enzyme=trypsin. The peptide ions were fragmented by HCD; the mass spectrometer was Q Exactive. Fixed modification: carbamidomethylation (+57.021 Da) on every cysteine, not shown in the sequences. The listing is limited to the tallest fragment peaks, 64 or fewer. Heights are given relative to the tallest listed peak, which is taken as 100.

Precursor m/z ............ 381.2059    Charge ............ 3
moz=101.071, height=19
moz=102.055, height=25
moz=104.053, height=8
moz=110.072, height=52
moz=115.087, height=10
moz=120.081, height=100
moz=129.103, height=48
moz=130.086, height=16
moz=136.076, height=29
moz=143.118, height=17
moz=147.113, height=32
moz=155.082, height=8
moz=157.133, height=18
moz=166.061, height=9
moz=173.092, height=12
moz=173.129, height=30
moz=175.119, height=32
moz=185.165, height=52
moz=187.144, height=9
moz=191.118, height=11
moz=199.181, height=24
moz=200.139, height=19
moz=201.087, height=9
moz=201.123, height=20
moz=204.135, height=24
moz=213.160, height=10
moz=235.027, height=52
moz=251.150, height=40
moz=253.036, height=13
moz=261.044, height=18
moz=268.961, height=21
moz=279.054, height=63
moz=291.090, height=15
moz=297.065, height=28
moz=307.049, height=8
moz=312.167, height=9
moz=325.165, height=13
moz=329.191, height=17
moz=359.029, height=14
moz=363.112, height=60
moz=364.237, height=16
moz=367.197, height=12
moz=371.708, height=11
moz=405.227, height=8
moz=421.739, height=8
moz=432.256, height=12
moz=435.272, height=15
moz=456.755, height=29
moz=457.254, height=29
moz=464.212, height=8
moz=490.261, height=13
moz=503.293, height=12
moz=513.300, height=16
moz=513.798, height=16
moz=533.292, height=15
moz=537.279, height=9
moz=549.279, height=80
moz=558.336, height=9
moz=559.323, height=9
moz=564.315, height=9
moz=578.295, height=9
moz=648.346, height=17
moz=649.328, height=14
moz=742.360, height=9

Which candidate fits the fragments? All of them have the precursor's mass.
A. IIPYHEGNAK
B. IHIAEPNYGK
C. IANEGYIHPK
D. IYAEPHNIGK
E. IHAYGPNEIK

Select B (IHIAEPNYGK). How many b and y ions does each candidate match? 1 for A, 8 for B, 3 for C, 2 for D and 2 for E.

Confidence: near certain, 99%
Fragment matches: E immonium at 102.055; H immonium at 110.072; y1-H2O at 129.103; y1-NH3 at 130.086; Y immonium at 136.076; y1 at 147.113; y2 at 204.135; b2 at 251.150; b3 at 364.237; y3 at 367.197; b4 at 435.272; y4-NH3 at 464.212; b5 at 564.315; y5 at 578.295